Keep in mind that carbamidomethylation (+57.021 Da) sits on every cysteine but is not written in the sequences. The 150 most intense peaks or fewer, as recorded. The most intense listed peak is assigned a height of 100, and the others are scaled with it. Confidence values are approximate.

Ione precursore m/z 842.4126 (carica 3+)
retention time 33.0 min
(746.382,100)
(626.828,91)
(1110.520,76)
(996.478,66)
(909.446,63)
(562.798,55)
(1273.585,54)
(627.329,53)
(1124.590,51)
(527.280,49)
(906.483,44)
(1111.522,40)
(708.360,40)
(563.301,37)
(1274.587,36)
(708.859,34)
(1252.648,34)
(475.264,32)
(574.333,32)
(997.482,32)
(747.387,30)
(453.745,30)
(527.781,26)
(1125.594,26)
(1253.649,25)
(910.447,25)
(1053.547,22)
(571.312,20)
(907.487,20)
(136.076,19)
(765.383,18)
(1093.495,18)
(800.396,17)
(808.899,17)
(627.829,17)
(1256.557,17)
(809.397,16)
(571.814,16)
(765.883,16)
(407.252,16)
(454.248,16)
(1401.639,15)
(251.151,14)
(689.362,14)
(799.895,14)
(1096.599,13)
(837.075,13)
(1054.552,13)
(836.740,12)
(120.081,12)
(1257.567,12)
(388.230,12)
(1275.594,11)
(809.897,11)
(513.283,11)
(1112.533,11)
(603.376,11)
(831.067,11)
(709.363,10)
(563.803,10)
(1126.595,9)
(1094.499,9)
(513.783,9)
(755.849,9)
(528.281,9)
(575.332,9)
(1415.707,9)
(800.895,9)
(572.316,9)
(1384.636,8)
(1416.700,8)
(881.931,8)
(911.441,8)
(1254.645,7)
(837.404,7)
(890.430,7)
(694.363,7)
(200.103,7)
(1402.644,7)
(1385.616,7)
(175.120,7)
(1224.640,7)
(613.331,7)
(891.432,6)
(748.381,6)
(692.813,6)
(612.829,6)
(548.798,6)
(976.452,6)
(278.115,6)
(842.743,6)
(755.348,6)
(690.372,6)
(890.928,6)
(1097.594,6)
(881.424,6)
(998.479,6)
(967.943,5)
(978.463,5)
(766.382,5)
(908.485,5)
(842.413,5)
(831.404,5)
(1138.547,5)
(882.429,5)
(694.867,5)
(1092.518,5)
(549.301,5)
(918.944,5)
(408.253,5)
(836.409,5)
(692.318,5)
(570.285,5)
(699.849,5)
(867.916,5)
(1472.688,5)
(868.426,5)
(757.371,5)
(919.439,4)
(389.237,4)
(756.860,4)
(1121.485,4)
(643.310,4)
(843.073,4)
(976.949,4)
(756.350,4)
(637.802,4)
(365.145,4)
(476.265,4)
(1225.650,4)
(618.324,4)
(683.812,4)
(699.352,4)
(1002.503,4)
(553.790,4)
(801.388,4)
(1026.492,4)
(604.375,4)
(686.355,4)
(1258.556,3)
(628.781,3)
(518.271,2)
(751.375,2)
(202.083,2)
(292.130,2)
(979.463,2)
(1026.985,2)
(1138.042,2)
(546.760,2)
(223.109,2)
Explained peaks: 120.081 = imm(F); 136.076 = imm(Y); 175.120 = y1; 200.103 = int. AQ; 202.083 = int. NS; 251.151 = b2; 278.115 = int. YN; 292.130 = int. QY; 365.145 = int. YNS; 388.230 = y4; 389.237 = y4+i; 407.252 = b3; 408.253 = b3+i; 453.745 = b8(2+); 454.248 = b8(2+)+i; 475.264 = y5; 476.265 = y5+i; 518.271 = b9-H2O(2+); 527.280 = b9(2+); 527.781 = b9(2+)+i; 528.281 = b9(2+)+2i; 546.760 = y11-H2O(2+); 553.790 = b10-H2O(2+); 562.798 = b10(2+); 563.301 = b10(2+)+i; 563.803 = b10(2+)+2i; 574.333 = y6; 575.332 = y6+i; 603.376 = b5; 604.375 = b5+i; 626.828 = b11(2+); 627.329 = b11(2+)+i; 627.829 = b11(2+)+2i; 628.781 = y12-NH3(2+); 689.362 = y7; 690.372 = y7+i; 692.318 = y13-H2O(2+); 692.813 = y13-NH3(2+); 699.352 = b12-H2O(2+); 699.849 = b12-NH3(2+); 708.360 = b12(2+); 708.859 = b12(2+)+i; 709.363 = b12(2+)+2i; 746.382 = y8; 747.387 = y8+i; 765.383 = b13(2+); 765.883 = b13(2+)+i; 766.382 = b13(2+)+2i; 799.895 = b14-H2O(2+); 800.396 = b14-H2O(2+)+i; 800.895 = b14-H2O(2+)+2i; 808.899 = b14(2+); 809.397 = b14(2+)+i; 809.897 = b14(2+)+2i; 836.409 = p-H2O(3+); 836.740 = p-NH3(3+); 837.075 = p-NH3(3+)+i; 837.404 = p-NH3(3+)+2i; 842.413 = p(3+); 842.743 = p(3+)+i; 843.073 = p(3+)+2i; 881.424 = b15-H2O(2+); 881.931 = b15-H2O(2+)+i; 882.429 = b15-H2O(2+)+2i; 890.430 = b15(2+); 890.928 = b15(2+)+i; 891.432 = b15(2+)+2i; 906.483 = b8; 907.487 = b8+i; 908.485 = b8+2i; 909.446 = y9; 910.447 = y9+i; 918.944 = b16(2+); 919.439 = b16(2+)+i; 967.943 = b17-NH3(2+); 976.452 = b17(2+); 976.949 = b17(2+)+i; 978.463 = y10-H2O; 979.463 = y10-H2O+i; 996.478 = y10; 997.482 = y10+i; 998.479 = y10+2i; 1053.547 = b9; 1054.552 = b9+i; 1092.518 = y11-H2O; 1093.495 = y11-NH3; 1094.499 = y11-NH3+i; 1096.599 = a10; 1097.594 = a10+i; 1110.520 = y11; 1111.522 = y11+i; 1112.533 = y11+2i; 1124.590 = b10; 1125.594 = b10+i; 1126.595 = b10+2i; 1252.648 = b11; 1253.649 = b11+i; 1254.645 = b11+2i; 1256.557 = y12-NH3; 1257.567 = y12-NH3+i; 1273.585 = y12; 1274.587 = y12+i; 1275.594 = y12+2i; 1401.639 = y13; 1402.644 = y13+i; 1415.707 = b12; 1416.700 = b12+i; 1472.688 = y14
Suggested sequence: LHRPVSTDFAQYNSYGDVSGGVR [confident]
Molecular formula: C110H165N33O36 | Calculated mass: 2524.2095 Da | Source protein: Actin-binding LIM protein 1 (ABLIM1, O14639) | Protein positions: 664-686 | Neutral mass: 2524.216 Da | Order not shown by the fragments: L1-H2, P4-V5, S6-D8, G20-V22

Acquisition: Source organism: Homo sapiens. The peptide ions were fragmented by HCD.